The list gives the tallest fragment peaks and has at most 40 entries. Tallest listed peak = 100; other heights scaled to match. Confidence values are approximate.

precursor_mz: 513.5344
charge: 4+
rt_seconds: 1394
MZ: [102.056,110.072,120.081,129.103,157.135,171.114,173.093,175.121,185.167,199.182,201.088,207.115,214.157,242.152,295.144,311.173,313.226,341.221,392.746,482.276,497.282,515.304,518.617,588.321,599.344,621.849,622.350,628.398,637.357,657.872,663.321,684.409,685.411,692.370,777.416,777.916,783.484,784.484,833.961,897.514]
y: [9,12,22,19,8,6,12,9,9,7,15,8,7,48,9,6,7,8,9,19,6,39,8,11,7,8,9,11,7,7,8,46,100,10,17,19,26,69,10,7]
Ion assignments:
482.276: y7^2
588.321: y9^2
692.370: y11^2
777.416: y13^2
518.617: y13^3
833.961: y14^2
201.088: b2
129.103: y1-H2O
173.093: a2
102.056: immonium E
110.072: immonium H
120.081: immonium F
777.916: y13^2 M+1
Interpretation: AEALIGIAHPDFREDLRK
Assignment confidence: 90%
Could also be: none
Calculated mass: 2050.0960 Da
Share of listed intensity explained: 27%
Cleavages seen: 6 of 17
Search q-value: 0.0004
Observed mass: 2050.108 Da
Likely co-fragmented peptide: AGIVGLPNVGK, 2+, precursor 512.81. Ions: b3 242.152, b4 341.221, y7 684.409, y8 783.484

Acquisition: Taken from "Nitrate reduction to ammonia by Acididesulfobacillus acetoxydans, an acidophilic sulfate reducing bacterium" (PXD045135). Sample: Acididesulfobacillus acetoxydans. The sample: strain: DSM 29876; material: cells; medium: anoxic basal medium with glycerol and yeast extract; time: mid-exponential phase; treatment: nitrate as electron acceptor (20 mM nitrate). Peptides were produced with trypsin as the protease. Measured on Orbitrap Exploris 480 (HCD).